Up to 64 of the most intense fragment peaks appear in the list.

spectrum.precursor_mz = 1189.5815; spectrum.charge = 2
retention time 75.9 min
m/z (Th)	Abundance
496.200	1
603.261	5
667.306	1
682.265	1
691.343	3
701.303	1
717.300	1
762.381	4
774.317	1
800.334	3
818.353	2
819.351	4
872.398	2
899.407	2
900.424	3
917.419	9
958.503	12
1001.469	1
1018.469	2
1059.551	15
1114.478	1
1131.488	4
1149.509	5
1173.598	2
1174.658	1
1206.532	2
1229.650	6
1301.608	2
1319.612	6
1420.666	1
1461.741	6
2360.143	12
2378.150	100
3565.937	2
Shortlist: {"VTDTADNTVTMGITPVADC[+57.0215]IVGK": "99%"}
Modified residues: carbamidomethylation on C19
Molecular formula: C99H168N26O37S2
Monoisotopic mass: 2377.1505 Da
Precursor error: -0.9 ppm
Cleavages seen: 11 of 22
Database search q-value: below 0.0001
Observed mass: 2377.148 Da
Order not shown by the fragments: V1-D6, P15-V16, D18-K23
Fragment matches: 603.261 is b_6+, 691.343 is y_6+, 717.300 is b_7+, 762.381 is y_7+, 800.334 is b_8-H2O+, 818.353 is b_8+, 899.407 is b_9-H2O+, 917.419 is b_9+, 958.503 is y_9+, 1018.469 is b_10+, 1059.551 is y_10+, 1131.488 is b_11-H2O+, 1149.509 is b_11+, 1206.532 is b_12+, 1229.650 is y_12+, 1301.608 is b_13-H2O+, 1319.612 is b_13+, 1420.666 is b_14+, 1461.741 is y_14+, 2378.150 is prec+

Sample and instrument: Whole fluids stacked on NuPAGE gel and in-gel trypsin digested; HPLC fractions digested in solution. nanoLC on Aurora C18 column with 120 min (fluids) or 40 min (fractions) gradient, timsTOF Pro PASEF DDA. The digestion used trypsin. Mass spectrometer used: timsTOF Pro.